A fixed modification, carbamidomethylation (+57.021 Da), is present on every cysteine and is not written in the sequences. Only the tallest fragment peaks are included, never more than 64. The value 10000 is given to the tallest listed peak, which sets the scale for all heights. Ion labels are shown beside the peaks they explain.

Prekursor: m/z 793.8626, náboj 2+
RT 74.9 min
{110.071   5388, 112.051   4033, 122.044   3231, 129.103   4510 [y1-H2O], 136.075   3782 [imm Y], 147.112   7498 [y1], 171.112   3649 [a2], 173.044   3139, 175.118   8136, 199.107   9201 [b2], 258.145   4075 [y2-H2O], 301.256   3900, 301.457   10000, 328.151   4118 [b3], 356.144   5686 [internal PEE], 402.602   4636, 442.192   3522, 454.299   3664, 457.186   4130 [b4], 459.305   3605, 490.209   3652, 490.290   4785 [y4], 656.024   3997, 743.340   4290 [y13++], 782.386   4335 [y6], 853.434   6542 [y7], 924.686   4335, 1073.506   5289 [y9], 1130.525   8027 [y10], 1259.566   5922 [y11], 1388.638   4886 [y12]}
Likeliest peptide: TPEEGGYAYEITEK
Confidence in the match: very strong
Lower-ranked matches: none
PTMs: none
Elemental formula: C70H103N15O27
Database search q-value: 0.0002
Stretches of unproven order: G6-Y7, Y9-E10, I11-E13

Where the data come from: Sample from Sus scrofa domesticus. The peptides result from digestion with trypsin. Recorded with HCD fragmentation (instrument: Q Exactive HF).